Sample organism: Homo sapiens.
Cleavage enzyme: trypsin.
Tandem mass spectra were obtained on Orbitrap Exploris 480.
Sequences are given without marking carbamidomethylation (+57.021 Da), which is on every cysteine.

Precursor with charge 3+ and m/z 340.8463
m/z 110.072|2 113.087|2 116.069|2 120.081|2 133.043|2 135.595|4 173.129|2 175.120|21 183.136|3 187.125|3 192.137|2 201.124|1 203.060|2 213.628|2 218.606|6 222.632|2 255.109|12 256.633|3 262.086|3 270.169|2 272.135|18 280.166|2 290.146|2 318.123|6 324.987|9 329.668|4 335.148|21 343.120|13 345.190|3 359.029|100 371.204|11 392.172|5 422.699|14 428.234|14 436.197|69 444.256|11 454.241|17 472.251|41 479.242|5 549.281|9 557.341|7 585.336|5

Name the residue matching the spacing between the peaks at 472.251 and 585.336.
Subtraction gives 113.085, which matches the residue mass of leucine or isoleucine (L/I) (113.084).

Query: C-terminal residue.
Arginine, symbol R.

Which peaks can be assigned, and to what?
175.120 = y1, 335.148 = y2, 436.197 = y3, 218.606 = y3²⁺, 549.281 = y4, 272.135 = b2, 371.204 = b3, 472.251 = b4, 585.336 = b5, 318.123 = y2-NH3, 255.109 = b2-NH3, 454.241 = b4-H2O, 444.256 = a4, 557.341 = a5, 173.129 = internal VT-CO, 201.124 = internal VT, 262.086 = internal TC, 133.043 = imm(C(cam))

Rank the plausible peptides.
  DRVTITCR, confident